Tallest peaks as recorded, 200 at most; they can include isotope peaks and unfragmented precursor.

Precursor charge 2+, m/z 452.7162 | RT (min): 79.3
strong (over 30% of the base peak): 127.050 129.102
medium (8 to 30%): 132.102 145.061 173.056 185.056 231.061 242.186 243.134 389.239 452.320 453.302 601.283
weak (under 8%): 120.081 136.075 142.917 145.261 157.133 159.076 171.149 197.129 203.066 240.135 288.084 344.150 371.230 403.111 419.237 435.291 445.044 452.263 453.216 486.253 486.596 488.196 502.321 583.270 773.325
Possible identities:
1. GDDDLKEL: secure
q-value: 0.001
Protein: FAD-dependent oxygenase, putative (AFUA_3G00840, Q4WFW0)
Order taken from the database: G1-D2, K6-E7
Fragment matches: y1 = 132.102; a2 = 145.061; b2 = 173.056; y2-18 = 243.134; b3 = 288.084; y3-18 = 371.230; y3 = 389.239; b4 = 403.111; int(DLKE) = 486.253; y4 = 502.321; b7 = 773.325

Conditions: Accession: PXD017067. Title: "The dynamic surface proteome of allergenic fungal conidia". Protease for the digest: trypsin. Instrument = Q Exactive.